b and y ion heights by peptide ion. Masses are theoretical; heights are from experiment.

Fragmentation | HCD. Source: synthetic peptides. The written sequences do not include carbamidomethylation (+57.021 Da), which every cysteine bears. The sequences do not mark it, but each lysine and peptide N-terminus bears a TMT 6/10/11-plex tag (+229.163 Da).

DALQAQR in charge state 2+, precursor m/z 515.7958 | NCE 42
175.1190 999 y1
303.1775 90 y2
345.1971 480 b1
374.2146 100 y3
416.2343 809 b2
502.2732 110 y4
529.3184 949 b3
615.3573 150 y5
657.3769 869 b4
686.3944 759 y6
728.4140 290 b5
856.4726 150 b6

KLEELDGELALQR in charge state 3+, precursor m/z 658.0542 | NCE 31
175.1190 400 y1
415.2810 400 b3++
479.8023 400 b4++
536.3444 200 b5++
593.8578 999 b6++
600.3828 200 y5
686.8898 599 b8++
743.4319 400 b9++
778.9504 599 b10++
786.4468 599 y7
901.4738 200 y8

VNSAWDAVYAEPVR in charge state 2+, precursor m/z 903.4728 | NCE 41
175.1190 699 y1
274.1874 30 y2
329.2386 480 b1
371.2401 999 y3
443.2816 310 b2
500.2827 70 y4
530.3136 300 b3
571.3198 90 y5
601.3507 390 b4
734.3832 80 y6
787.4300 70 b5
833.4516 40 y7
902.4570 380 b6
904.4887 529 y8
973.4941 270 b7
1019.5156 70 y9
1072.5625 130 b8
1205.5950 50 y10
1235.6259 30 b9
1276.6321 30 y11
1306.6630 10 b10
1363.6641 30 y12
1477.7070 30 y13

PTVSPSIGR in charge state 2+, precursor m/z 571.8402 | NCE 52
175.1190 999 y1
232.1404 280 y2
327.2230 70 b1
345.2245 170 y3
428.2707 609 b2
432.2565 60 y4
527.3391 390 b3
529.3093 230 y5
614.3711 420 b4
616.3413 110 y6
711.4238 20 b5
715.4097 50 y7
798.4559 70 b6
816.4574 40 y8

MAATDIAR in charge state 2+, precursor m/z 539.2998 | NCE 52
175.1190 999 y1
246.1561 150 y2
359.2401 509 y3
361.2107 370 b1
432.2478 400 b2
474.2671 40 y4
503.2849 260 b3
575.3148 20 y5
604.3326 80 b4
646.3519 30 y6
717.3890 30 y7
719.3596 440 b5

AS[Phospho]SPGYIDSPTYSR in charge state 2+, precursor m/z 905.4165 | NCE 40
175.1190 290 y1
262.1510 60 y2
301.2073 310 b1
413.1905 10 y7++
425.2143 60 y3
468.2057 40 b2
526.2620 20 y4
555.2377 20 b3
623.3148 150 y5
709.3120 30 b5
710.3468 999 y6
825.3737 70 y7
872.3752 40 b6
938.4578 30 y8
1101.5211 20 y9
1158.5426 40 y10
1255.5953 160 y11
1342.6273 60 y12

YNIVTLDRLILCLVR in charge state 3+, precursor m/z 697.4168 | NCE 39
175.1190 999 y1
274.1874 70 y2
387.2714 70 y3
393.2336 220 b1
507.2765 549 b2
521.8313 739 y8++
547.3021 170 y4
602.8480 170 b8++
620.3605 619 b3
659.3900 110 b9++
660.3862 440 y5
686.4106 50 y11++
715.9321 210 b10++
719.4290 410 b4
735.9449 90 y12++
772.4741 290 b11++
773.4702 390 y6
792.4869 50 y13++
820.4766 250 b5
849.5084 190 y14++
852.4894 500 b12++
886.5543 400 y7
909.0314 190 b13++
933.5607 40 b6
958.5657 180 b14++
1042.6554 40 y8
1048.5876 270 b7